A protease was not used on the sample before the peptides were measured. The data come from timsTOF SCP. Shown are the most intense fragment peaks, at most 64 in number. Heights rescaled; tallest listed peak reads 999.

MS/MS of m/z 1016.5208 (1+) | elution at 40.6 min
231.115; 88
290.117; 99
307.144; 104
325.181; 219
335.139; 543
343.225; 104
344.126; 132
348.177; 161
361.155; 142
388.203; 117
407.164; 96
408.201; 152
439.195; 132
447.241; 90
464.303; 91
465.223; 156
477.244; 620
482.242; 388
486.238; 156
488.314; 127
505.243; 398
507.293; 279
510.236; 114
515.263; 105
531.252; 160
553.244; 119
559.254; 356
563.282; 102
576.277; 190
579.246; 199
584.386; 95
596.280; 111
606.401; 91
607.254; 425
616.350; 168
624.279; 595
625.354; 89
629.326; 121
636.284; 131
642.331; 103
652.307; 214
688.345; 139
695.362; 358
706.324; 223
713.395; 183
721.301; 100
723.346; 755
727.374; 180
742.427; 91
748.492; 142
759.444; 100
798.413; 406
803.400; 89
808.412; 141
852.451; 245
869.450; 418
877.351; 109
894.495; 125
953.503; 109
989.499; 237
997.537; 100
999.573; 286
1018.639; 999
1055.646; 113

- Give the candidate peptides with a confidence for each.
  FAAGYNVKF
ID confidence: very high

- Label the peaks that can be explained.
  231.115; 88 [?]
290.117; 99 [?]
307.144; 104 [?]
325.181; 219 [?]
335.139; 543 [int(GYN)]
343.225; 104 [?]
344.126; 132 [?]
348.177; 161 [?]
361.155; 142 [?]
388.203; 117 [?]
407.164; 96 [?]
408.201; 152 [?]
439.195; 132 [?]
447.241; 90 [?]
464.303; 91 [?]
465.223; 156 [?]
477.244; 620 [?]
482.242; 388 [a5]
486.238; 156 [?]
488.314; 127 [?]
505.243; 398 [?]
507.293; 279 [y4]
510.236; 114 [b5]
515.263; 105 [?]
531.252; 160 [?]
553.244; 119 [?]
559.254; 356 [?]
563.282; 102 [?]
576.277; 190 [?]
579.246; 199 [?]
584.386; 95 [?]
596.280; 111 [a6]
606.401; 91 [?]
607.254; 425 [b6-NH3]
616.350; 168 [?]
624.279; 595 [b6]
625.354; 89 [?]
629.326; 121 [?]
636.284; 131 [?]
642.331; 103 [?]
652.307; 214 [?]
688.345; 139 [?]
695.362; 358 [?]
706.324; 223 [b7-NH3]
713.395; 183 [?]
721.301; 100 [?]
723.346; 755 [b7]
727.374; 180 [y6]
742.427; 91 [?]
748.492; 142 [?]
759.444; 100 [?]
798.413; 406 [y7]
803.400; 89 [?]
808.412; 141 [?]
852.451; 245 [?]
869.450; 418 [y8]
877.351; 109 [?]
894.495; 125 [?]
953.503; 109 [?]
989.499; 237 [?]
997.537; 100 [?]
999.573; 286 [?]
1018.639; 999 [?]
1055.646; 113 [?]